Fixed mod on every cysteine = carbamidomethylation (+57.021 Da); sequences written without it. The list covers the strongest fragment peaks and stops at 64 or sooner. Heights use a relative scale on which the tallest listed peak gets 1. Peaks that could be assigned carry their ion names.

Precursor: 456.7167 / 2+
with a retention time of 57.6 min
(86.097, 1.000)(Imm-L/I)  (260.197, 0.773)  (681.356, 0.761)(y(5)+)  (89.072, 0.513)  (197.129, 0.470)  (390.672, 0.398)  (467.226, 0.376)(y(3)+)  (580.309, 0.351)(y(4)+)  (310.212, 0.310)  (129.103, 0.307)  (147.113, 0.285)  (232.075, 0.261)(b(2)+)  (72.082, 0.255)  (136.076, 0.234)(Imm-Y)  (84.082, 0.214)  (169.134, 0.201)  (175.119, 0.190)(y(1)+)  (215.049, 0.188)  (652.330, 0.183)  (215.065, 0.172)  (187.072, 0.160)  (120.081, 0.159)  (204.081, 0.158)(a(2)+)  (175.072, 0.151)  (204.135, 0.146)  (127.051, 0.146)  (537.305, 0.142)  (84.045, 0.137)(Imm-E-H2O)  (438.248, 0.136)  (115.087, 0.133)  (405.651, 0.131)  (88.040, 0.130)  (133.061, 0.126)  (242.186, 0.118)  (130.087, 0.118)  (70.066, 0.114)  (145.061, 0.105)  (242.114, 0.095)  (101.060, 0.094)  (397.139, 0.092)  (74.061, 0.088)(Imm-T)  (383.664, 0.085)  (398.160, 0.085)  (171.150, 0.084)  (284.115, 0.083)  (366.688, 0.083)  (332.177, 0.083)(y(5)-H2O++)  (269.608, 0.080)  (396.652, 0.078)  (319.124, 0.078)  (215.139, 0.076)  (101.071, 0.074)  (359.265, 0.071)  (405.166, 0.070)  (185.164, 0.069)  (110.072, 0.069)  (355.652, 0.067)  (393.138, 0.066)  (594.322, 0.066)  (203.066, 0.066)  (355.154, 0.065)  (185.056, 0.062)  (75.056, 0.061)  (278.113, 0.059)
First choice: ACTIYER
ID confidence: 0.95
Not ruled out: n/a
Modifications: only the fixed ones
Molecular formula: C38H61N11O13S
Monoisotopic mass: 911.4171 Da
Mass error: +1.9 ppm
Explained intensity: 31%
Cleavages seen: 4 of 6
Protein match: Clustered mitochondria protein 1 (CLU1, Q03690)
Residues: 1046-1052
Organism: Saccharomyces cerevisiae
Stretches of unproven order: A1-C2, Y5-E6

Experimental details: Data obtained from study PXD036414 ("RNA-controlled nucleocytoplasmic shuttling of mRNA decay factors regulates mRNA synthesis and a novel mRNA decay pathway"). Sample from Saccharomyces cerevisiae. Proteins were proteolysed with trypsin. Acquisition: HCD on Q Exactive.